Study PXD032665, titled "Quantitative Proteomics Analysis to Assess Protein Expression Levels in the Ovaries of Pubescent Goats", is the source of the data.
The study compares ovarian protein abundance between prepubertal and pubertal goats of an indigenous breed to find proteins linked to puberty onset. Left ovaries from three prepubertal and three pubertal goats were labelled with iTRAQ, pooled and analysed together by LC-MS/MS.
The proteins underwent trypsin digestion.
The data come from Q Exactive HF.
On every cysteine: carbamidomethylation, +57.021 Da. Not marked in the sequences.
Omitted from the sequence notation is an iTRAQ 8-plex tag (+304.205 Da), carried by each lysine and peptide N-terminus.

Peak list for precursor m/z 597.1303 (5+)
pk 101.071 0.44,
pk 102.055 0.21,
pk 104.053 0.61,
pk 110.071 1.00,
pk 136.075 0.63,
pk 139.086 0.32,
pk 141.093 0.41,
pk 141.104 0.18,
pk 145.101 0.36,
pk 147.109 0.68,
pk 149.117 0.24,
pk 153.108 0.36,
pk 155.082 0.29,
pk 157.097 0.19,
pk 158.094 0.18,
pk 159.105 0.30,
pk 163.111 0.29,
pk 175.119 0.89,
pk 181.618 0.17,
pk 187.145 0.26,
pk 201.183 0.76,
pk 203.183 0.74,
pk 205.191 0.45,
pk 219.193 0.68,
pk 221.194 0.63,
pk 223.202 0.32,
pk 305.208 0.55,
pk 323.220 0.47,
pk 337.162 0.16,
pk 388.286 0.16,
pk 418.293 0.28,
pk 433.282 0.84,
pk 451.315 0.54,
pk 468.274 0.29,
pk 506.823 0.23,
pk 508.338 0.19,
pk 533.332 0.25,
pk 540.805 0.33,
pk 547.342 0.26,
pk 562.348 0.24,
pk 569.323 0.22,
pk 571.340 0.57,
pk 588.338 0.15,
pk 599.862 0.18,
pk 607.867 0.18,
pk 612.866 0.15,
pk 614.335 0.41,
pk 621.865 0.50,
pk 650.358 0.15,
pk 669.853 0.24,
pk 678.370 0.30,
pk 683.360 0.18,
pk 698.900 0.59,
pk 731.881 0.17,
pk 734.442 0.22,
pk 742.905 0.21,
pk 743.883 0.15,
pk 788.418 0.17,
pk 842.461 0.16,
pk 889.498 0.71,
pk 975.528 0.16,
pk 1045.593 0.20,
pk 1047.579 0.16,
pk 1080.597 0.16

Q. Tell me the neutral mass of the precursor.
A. The calculation (m/z − 1.00728) × 5 returns 2980.615 Da.

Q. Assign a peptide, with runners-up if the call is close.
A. QKFETPGVMQFTNEEKR (confidence 99%)

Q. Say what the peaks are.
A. y1 at 175.119 | y6 at 1080.597 | y6^2 at 540.805 | y7^2 at 614.335 | y8^2 at 678.370 | y9^2 at 743.883 | b2^2 at 433.282 | b3^2 at 506.823 | b4^2 at 571.340 | b5^2 at 621.865 | b7^2 at 698.900 | y1-NH3 at 158.094 | y8-NH3^2 at 669.853 | b4-H2O^2 at 562.348 | b5-H2O^2 at 612.866 | Q immonium at 101.071 | E immonium at 102.055 | M immonium at 104.053

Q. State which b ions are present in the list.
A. b2, b3, b4, b5 and b7.